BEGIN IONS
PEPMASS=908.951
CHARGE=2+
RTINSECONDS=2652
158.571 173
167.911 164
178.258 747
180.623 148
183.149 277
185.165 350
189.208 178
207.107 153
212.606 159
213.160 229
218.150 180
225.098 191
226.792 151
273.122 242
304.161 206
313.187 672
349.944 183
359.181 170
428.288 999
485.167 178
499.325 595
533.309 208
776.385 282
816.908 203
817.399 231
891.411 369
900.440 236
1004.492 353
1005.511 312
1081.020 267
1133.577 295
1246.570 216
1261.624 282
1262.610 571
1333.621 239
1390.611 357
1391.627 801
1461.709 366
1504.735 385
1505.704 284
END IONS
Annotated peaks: 304.16 -> y2 +ER; 533.31 -> y4 +TK; 776.39 -> y6 +NE; 891.41 -> y7 +D; 1004.49 -> y8 +L; 1262.61 -> y10 +EQ(+0.98); 1391.63 -> y11 +E; 1504.74 -> y12 +L; 313.19 -> b3 +IAQ; 900.44 -> p-17^2
Potential peptides:
#1 IAQLEEQ(+0.98)LDNETKER: 95%
Modified residues: deamidation on Q7
Formula: C75H125N21O31
Monoisotopic mass: 1815.8850 Da
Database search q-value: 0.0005
Protein match: Myosin-9 (Myh9, Q8VDD5)
Location: 1816-1830

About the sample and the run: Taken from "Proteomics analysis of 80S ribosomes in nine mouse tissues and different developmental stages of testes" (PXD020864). The sample was sourced from Mus musculus. Conditions of this sample: material: liver; time: adult; extract: 80S ribosome (monosome) proteins. Protein digestion was performed with trypsin. Tandem mass spectra were obtained on Orbitrap Fusion Lumos by means of HCD fragmentation.